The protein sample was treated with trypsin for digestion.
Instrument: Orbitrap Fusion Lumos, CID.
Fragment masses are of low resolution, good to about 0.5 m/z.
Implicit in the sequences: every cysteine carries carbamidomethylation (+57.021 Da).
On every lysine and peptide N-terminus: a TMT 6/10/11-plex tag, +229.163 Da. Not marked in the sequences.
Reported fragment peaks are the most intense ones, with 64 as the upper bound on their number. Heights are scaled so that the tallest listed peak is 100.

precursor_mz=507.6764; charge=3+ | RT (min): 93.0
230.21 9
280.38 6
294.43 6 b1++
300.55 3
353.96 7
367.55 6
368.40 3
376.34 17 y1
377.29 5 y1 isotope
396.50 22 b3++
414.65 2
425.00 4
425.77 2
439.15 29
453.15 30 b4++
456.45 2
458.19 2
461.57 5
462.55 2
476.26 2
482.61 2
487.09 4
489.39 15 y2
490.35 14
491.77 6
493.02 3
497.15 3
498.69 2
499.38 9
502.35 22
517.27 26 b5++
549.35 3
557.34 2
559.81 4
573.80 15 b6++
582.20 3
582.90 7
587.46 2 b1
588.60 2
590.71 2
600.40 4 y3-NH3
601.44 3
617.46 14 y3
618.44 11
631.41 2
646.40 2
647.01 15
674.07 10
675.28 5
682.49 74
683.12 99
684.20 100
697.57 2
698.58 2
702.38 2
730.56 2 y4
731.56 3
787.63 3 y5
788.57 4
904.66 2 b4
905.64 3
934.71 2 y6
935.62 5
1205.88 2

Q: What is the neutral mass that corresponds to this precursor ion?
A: 1520.007 Da, the result of (m/z minus 1.00728) times 3.

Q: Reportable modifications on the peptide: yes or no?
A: None.

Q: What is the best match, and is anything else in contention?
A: KFGIQLK
Match confidence: 99%